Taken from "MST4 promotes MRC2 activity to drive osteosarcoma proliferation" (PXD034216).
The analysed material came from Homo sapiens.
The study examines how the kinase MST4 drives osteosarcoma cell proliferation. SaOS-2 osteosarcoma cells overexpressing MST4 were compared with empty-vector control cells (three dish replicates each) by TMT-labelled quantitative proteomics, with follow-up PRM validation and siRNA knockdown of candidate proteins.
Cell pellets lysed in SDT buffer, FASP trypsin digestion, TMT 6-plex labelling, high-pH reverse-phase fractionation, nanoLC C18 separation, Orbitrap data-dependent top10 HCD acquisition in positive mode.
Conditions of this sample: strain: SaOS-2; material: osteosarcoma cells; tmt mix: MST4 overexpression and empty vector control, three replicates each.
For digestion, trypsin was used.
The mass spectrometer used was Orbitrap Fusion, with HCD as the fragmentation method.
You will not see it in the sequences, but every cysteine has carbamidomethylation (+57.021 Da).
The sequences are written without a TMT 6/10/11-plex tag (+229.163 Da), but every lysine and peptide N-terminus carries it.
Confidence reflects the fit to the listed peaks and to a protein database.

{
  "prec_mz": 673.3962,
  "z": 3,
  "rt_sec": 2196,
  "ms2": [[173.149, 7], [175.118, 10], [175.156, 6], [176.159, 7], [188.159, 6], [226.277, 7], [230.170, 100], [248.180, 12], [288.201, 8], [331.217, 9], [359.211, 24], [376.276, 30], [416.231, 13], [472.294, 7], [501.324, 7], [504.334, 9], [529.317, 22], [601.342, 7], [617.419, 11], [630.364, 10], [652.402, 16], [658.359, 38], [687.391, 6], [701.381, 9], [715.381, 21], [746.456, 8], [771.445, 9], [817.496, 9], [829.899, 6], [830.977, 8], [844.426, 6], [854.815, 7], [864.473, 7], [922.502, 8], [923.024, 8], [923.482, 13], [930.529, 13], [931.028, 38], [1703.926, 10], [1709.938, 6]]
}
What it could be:
1) ELQDEKAELQK: 99%
Molecular formula: C80[13C]12H155N18[15N]3O28 | Theoretical neutral mass: 2017.1664 Da | Precursor error: +0.2 ppm | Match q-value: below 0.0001 | Protein: RUN and FYVE domain-containing protein 1 (RUFY1, Q96T51) | Position in protein: 591-601 | Taxon: Homo sapiens
Annotated peaks:
mz,ion
230.170,whole tag
331.217,a1
359.211,b1
376.276,y1
472.294,b2
504.334,y2
601.342,b6++
617.419,y3
652.402,y7++
687.391,a4
701.381,b8++
715.381,b4
746.456,y4
817.496,y5
844.426,b5